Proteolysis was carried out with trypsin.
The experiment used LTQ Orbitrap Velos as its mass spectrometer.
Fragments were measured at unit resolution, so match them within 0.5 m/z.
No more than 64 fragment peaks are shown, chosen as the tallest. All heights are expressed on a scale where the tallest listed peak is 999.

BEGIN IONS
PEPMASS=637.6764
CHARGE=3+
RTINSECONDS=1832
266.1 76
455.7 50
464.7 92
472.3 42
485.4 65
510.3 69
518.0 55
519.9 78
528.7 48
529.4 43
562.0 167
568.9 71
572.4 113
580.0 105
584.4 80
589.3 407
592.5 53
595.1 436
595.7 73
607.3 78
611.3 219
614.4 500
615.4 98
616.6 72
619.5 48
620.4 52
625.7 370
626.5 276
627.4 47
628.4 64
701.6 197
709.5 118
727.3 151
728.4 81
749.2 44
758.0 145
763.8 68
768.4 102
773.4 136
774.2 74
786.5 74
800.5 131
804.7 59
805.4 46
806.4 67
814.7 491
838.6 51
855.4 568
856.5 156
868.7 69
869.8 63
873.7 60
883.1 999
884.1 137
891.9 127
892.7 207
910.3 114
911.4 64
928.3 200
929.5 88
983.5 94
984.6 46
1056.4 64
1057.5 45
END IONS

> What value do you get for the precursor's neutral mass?
1910.007 Da, i.e. (m/z − 1.00728) × 3.

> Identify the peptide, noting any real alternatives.
RQSLELQKC[+57.0215]EEILHK (high)

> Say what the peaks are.
y2-H2O 266.1, y7 2+ 464.7, y4 510.3, y8 2+ 528.7, b9 2+ 572.4, b14 3+ 589.3, b5 614.4, b5 iso1 615.4, b11 2+ 701.6, b6 727.3, b6 iso1 728.4, b12 2+ 758.0, y6 768.4, b13 2+ 814.7, b7 855.4, b7 iso1 856.5, b14 2+ 883.1, y7 928.3, y7 iso1 929.5, b8 983.5, b8 iso1 984.6, y8 1056.4, y8 iso1 1057.5